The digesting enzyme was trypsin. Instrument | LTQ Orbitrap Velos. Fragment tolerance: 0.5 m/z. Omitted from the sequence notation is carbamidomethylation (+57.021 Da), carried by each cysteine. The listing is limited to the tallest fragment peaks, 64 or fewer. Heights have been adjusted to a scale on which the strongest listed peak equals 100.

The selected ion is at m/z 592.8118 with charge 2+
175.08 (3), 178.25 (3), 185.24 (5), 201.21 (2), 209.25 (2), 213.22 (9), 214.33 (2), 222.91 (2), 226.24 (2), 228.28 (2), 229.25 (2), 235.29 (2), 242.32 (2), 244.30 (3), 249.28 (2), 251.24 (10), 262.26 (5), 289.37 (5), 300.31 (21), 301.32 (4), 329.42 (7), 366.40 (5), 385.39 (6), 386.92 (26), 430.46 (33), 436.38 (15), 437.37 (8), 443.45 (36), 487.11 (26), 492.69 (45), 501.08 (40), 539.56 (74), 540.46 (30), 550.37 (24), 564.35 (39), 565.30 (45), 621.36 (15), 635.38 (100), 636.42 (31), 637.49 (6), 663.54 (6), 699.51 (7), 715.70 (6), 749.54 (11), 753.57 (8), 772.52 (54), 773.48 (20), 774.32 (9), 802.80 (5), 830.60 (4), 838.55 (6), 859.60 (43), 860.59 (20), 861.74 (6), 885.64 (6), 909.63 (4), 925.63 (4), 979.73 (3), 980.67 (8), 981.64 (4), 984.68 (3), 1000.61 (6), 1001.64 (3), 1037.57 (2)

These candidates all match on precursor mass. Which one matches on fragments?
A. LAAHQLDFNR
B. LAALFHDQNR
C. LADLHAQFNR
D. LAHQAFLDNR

Option C, LADLHAQFNR. b and y ions matched to peaks: 7 for A, 5 for B, 16 for C and 5 for D.

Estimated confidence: high, 99%
Fragment matches: 175.08 is y1; 289.37 is y2; 436.38 is y3; 564.35 is y4; 635.38 is y5; 772.52 is y6; 386.92 is y6++; 885.64 is y7; 443.45 is y7++; 1000.61 is y8; 501.08 is y8++; 185.24 is b2; 300.31 is b3; 550.37 is b5; 621.36 is b6; 749.54 is b7; 385.39 is a4; 636.42 is y5 isotope; 773.48 is y6 isotope; 1001.64 is y8 isotope